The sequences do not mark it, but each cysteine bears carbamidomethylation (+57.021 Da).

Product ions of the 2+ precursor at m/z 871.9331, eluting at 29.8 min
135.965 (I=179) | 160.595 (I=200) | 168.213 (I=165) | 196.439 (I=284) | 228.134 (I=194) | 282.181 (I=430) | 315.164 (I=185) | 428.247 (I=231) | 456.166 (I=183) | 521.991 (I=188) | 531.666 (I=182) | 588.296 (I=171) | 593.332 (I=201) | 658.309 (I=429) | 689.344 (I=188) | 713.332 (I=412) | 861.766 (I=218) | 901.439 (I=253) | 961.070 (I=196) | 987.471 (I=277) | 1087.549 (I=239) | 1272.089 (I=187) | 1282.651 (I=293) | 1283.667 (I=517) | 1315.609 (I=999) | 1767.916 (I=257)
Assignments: 901.44 (y8), 228.13 (b2), 315.16 (b3)
Best match: NLSYQVHREAPGSER
Estimated confidence: possible
Alternatives: -
Observed mass: 1741.852 Da

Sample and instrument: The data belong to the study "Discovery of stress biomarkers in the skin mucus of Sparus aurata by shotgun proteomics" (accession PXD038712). The sample originates from Sparus aurata. Proteins were cut into peptides with trypsin. Mass spectrometer used: Q Exactive.